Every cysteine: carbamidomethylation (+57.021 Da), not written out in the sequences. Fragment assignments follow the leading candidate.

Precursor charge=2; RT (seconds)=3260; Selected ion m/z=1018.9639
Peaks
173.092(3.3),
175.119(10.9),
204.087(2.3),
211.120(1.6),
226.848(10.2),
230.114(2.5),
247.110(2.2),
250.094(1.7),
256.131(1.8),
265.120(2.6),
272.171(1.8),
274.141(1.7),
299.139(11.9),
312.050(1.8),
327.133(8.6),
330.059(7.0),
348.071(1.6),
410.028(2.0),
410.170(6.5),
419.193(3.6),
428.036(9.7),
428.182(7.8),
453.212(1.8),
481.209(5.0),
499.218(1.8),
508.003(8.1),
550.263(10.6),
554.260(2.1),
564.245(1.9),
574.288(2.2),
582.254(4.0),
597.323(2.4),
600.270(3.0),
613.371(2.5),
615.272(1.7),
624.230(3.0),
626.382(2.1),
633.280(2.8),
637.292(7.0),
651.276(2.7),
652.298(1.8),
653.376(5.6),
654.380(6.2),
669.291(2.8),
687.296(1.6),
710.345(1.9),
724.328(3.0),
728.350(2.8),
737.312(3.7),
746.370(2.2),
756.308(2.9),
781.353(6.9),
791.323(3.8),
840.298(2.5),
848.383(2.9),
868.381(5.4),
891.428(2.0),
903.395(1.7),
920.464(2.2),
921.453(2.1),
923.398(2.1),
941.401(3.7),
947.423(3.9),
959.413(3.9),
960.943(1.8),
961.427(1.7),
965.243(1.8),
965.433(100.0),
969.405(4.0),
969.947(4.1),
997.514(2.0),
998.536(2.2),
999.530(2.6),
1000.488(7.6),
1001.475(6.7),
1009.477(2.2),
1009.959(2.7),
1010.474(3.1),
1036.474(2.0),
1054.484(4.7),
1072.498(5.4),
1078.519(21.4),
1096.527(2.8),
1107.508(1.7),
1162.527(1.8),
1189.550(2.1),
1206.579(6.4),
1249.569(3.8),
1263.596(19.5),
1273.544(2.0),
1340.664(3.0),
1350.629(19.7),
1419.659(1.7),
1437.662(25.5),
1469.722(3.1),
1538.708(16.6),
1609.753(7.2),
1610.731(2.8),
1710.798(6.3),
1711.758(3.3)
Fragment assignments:
y9: 965.43
y14: 1437.66
y10: 1078.52
y13: 1350.63
y12: 1263.60
y15: 1538.71
a2: 299.14
y1: 175.12
y4: 550.26
b2: 327.13
b3: 428.18
y16: 1609.75
y5: 637.29
y7: 781.35
b3-H2O: 410.17
y11: 1206.58
y17: 1710.80
b10: 1072.50
y8: 868.38
b4-H2O: 481.21
b10-H2O: 1054.48
b5-H2O: 582.25
b9: 959.41
y9-H2O: 947.42
b9-H2O: 941.40
int(TA): 173.09
y6: 724.33
b5: 600.27
b6-H2O: 669.29
precursor-H2O^2: 1009.96
int(YT): 265.12
int(YT-H2O): 247.11
y11-NH3: 1189.55
b4: 499.22
y3: 453.21
int(TAT-H2O): 256.13
int(TAT): 274.14
y14-H2O: 1419.66
b6: 687.30
Rank 1: YYTATSSGQLPSGSSPYDR
Estimated probability: 99%
Close rivals: n/a
Elemental formula: C88H129N23O33
Calculated monoisotopic mass: 2035.9123 Da
Error: +0.5 ppm
Matched intensity: 66%
Bonds covered: 16 of 18
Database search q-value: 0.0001
Taxon: Escherichia coli
Neutral mass: 2035.913 Da
Residues whose order the peaks leave open: Y17-D18

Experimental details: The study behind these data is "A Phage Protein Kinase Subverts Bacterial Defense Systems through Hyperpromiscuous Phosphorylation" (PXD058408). Source species: Escherichia coli. Sample conditions: material: cells. Digestion: trypsin. Acquired with HCD fragmentation.